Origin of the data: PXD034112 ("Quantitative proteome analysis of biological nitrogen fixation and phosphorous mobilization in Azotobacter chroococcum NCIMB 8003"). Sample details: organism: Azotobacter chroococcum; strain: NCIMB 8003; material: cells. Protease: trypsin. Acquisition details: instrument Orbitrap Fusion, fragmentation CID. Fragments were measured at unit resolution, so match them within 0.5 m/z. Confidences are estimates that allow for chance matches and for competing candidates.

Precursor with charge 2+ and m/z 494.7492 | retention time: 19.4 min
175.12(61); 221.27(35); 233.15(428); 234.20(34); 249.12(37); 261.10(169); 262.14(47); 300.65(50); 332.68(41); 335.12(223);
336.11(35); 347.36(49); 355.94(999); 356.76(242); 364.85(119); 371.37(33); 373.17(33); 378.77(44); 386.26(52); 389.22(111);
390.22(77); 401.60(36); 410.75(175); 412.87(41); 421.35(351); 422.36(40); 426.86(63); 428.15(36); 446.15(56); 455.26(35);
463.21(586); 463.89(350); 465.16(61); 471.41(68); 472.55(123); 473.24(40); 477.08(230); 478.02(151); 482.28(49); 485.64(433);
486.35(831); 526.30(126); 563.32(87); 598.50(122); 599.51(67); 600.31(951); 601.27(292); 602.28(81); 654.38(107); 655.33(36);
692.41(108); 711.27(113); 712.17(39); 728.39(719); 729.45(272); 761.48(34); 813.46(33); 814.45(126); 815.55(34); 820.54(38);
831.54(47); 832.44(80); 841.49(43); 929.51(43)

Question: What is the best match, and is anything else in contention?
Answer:
  FLQHQC[+57.0215]R [99%]

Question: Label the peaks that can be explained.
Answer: y4 600.31, y5 728.39, y3 463.21, prec-H2O^2 485.64, a2 233.15, y6^2 421.35, y4 iso1 601.27, y5 iso1 729.45, y2 335.12, b2 261.10, b4 526.30, b6 814.45, y5^2 364.85, y5-NH3 711.27, b3 389.22, b5 654.38, y1 175.12, y3-NH3 446.15, y4^2 300.65, y6 841.49, y5-NH3 iso1 712.17, b5 iso1 655.33, b6 iso1 815.55